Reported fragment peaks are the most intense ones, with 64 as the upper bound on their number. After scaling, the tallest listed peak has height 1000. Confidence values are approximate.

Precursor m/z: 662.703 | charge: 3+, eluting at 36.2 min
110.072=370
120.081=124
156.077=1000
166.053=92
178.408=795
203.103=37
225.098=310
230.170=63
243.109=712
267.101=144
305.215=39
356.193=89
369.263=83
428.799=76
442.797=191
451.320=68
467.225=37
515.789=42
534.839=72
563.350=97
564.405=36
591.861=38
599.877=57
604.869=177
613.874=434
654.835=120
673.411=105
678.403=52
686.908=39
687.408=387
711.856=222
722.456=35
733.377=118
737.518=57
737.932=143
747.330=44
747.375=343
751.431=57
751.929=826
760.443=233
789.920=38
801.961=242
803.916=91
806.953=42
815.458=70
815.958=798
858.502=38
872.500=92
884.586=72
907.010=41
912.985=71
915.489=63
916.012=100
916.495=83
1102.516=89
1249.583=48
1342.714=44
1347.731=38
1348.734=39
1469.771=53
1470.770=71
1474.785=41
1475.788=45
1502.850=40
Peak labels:
ion	m/z
y1	156.077
y2	243.109
y3	356.193
y10	1102.516
y11	1249.583
b1	737.518
b1++	369.263
b2	884.586
b2++	442.797
b4++	534.839
b5++	563.350
b6++	613.874
b7++	687.408
b8	1502.850
b8++	751.929
b9++	815.958
b10++	872.500
b11++	916.012
y2-H2O	225.098
y4-NH3	467.225
b6-H2O++	604.869
b7-H2O++	678.403
b9-H2O++	806.953
b11-H2O++	907.010
imm(H)	110.072
imm(F)	120.081
whole tag	305.215
Proposed sequence: [TMTpro]-K[TMTpro]FPSGTFEQISH [99%]
Calculated monoisotopic mass: 1985.0868 Da
Share of listed intensity explained: 62%
Backbone bonds with an ion: 10 of 11
Source protein: Vitamin D-binding protein (GC, Q3MHN5)
Protein's organism: Bos taurus
Precursor neutral mass: 1985.087 Da
Specificity: one end was not made by the enzyme
Residues the ladder does not order: P3-S4

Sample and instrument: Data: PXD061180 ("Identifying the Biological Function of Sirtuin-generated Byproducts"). Organism: Homo sapiens. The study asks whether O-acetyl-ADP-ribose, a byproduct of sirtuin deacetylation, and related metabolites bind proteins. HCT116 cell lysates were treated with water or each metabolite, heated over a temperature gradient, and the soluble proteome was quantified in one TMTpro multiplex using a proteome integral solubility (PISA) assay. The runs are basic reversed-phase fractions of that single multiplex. Recorded for this sample: strain: HCT116; material: cell lysate; extract: soluble fraction after 48-58 °C heat gradient; multiplexed treatments: water control, O-acetyl-ADP-ribose, ADP-ribose, nicotinamide, NAD, AMP (1 mM each). The sample was digested using trypsin. Mass spectrometer Orbitrap Fusion Lumos, fragmentation HCD.